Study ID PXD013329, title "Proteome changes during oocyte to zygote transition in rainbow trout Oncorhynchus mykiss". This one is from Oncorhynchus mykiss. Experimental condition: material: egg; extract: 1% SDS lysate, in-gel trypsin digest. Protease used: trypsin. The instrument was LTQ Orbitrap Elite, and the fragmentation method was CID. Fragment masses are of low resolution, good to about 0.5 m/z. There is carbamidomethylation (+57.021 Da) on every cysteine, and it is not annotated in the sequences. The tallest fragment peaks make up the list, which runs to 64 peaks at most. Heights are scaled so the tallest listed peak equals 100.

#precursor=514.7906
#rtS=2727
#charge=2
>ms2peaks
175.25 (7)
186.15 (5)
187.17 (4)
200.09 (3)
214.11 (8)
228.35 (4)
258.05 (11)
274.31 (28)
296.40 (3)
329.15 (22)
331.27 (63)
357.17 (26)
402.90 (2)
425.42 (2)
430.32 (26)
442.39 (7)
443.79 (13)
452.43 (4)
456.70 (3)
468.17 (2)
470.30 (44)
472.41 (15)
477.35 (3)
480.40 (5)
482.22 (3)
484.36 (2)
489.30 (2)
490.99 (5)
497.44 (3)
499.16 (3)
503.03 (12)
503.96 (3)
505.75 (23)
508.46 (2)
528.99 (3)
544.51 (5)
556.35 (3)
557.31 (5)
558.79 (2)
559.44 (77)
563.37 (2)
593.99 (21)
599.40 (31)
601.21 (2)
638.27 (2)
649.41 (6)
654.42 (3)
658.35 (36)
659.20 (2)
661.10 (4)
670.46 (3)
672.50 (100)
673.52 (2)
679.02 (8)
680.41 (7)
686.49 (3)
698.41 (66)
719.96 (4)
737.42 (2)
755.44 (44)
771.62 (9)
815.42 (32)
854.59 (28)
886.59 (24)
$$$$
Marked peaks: y6 672.50, y5 559.44, b7 698.41, y3 331.27, b5 470.30, b8 755.44, b6 599.40, y2 274.31, b9 854.59, y4 430.32, b4 357.17, y8 886.59, precursor-H2O(2+) 505.75, y8(2+) 443.79, b3 258.05, y7 771.62, a5 442.39, b7-H2O 680.41, y1 175.25, y6-H2O 654.42, a7 670.46, y6 13C 673.52, b8-H2O 737.42
Matches:
1) AADVLEVGVR (very high)
PTMs: none
Formula: C44H77N13O15
Error: +0.4 ppm
Measured neutral mass: 1027.567 Da
Termini: one end was not made by the enzyme